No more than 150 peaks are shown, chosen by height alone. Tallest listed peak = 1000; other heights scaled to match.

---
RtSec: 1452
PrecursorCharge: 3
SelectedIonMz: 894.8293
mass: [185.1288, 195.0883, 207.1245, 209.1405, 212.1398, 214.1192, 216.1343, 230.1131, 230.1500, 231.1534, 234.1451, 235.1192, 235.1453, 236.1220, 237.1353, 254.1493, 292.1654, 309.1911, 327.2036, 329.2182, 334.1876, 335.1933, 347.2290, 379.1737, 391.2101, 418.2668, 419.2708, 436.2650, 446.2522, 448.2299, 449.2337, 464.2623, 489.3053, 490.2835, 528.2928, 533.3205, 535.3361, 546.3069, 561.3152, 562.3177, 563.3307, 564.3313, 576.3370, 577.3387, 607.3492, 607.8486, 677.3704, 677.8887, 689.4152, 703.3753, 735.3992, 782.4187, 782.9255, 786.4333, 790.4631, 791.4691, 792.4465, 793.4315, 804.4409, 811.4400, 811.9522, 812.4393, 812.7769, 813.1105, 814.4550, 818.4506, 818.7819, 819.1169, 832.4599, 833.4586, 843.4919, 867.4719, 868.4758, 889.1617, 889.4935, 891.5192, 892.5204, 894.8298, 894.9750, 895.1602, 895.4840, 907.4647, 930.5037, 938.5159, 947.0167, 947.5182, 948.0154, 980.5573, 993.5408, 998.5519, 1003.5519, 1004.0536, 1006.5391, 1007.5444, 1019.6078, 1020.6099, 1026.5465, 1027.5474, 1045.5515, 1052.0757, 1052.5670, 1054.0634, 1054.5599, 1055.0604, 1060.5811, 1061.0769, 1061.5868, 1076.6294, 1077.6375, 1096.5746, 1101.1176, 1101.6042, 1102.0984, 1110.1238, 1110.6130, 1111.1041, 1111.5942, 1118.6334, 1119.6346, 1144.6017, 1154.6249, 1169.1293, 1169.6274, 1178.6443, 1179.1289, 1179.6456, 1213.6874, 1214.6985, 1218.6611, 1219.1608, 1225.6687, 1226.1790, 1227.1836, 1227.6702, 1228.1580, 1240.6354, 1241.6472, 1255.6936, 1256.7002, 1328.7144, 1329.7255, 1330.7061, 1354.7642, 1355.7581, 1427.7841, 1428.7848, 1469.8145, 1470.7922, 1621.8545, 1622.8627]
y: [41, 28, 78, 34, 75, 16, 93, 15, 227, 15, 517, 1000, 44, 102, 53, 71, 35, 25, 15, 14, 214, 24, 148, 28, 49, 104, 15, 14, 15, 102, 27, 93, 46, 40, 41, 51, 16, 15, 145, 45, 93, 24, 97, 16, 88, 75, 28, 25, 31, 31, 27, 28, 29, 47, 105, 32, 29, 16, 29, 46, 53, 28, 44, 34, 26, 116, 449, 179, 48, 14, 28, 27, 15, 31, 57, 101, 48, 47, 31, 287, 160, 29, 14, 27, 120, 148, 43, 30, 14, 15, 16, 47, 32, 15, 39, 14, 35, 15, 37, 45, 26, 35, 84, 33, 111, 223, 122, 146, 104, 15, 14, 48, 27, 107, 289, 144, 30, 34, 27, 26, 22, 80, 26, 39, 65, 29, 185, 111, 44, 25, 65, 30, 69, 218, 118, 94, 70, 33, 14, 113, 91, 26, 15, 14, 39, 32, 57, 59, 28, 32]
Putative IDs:
1) TKPHVNIGTIGHVDHGKTTLSAAISK [0.99]
Modifications: none | Molecular formula: C117H196N36O36 | Monoisotopic mass: 2681.4613 Da | Mass error: +1.8 ppm | Share of listed intensity explained: 65% | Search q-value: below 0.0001 | Residues whose order the peaks leave open: T1-K2, G8-I10, S25-K26
Fragment ions: 234.15 = y2, 347.23 = y3, 418.27 = y4, 489.31 = y5, 576.34 = y6, 689.42 = y7, 891.52 = y9, 1019.61 = y10, 1076.63 = y11, 1213.69 = y12, 607.35 = y12^2, 1328.71 = y13, 1427.78 = y14, 1621.85 = y16, 811.44 = y16^2, 1003.55 = y20^2, 1060.58 = y21^2, 1110.12 = y22^2, 1178.64 = y23^2, 1227.18 = y24^2, 818.45 = y24^3, 230.15 = b2, 327.20 = b3, 464.26 = b4, 563.33 = b5, 677.37 = b6, 790.46 = b7, 1118.63 = b11, 1255.69 = b12, 1354.76 = b13, 677.89 = b13^2, 735.40 = b14^2, 947.02 = b18^2, 1054.06 = b20^2, 216.13 = y2-H2O, 329.22 = y3-H2O, 938.52 = y19-NH3^2, 1052.08 = y21-NH3^2, 1101.12 = y22-H2O^2, 1218.66 = y24-NH3^2, 212.14 = b2-H2O, 309.19 = b3-H2O, 446.25 = b4-H2O, 546.31 = b5-NH3, 930.50 = b9-H2O, 1101.60 = b11-NH3, 1045.55 = b20-NH3^2, 436.27 = a4, 535.34 = a5, 889.16 = p-NH3^3, 894.83 = p^3, 185.13 = internal AI, 195.09 = internal GH, 207.12 = internal PH-CO, 209.14 = internal HV-CO, 214.12 = internal VN, 230.11 = internal SAA, 235.12 = internal PH, 237.14 = internal HV, 334.19 = internal PHV, 448.23 = internal PHVN, 561.32 = internal PHVNI, 231.15 = b2 isotope, 236.12 = internal PH isotope, 335.19 = internal PHV isotope, 419.27 = y4 isotope, 449.23 = internal PHVN isotope, 562.32 = internal PHVNI isotope, 564.33 = b5 isotope, 577.34 = y6 isotope, 607.85 = y12^2 isotope, 791.47 = b7 isotope, 889.49 = p-NH3^3 isotope, 892.52 = y9 isotope, 947.52 = b18^2 isotope, 948.02 = b18^2 2nd isotope, 1020.61 = y10 isotope, 1054.56 = b20^2 isotope, 1055.06 = b20^2 2nd isotope, 1061.08 = y21^2 isotope, 1061.59 = y21^2 2nd isotope, 1077.64 = y11 isotope, 1119.63 = b11 isotope, 1214.70 = y12 isotope, 1219.16 = y24-NH3^2 isotope, 1256.70 = b12 isotope, 1329.73 = y13 isotope, 1355.76 = b13 isotope, 1428.78 = y14 isotope, 1622.86 = y16 isotope

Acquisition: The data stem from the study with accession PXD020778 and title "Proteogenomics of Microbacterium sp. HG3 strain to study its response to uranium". The biological source of the sample is Microbacterium sp. Conditions of this sample: strain: HG3. Digest: trypsin. The instrument in this experiment was Q Exactive HF.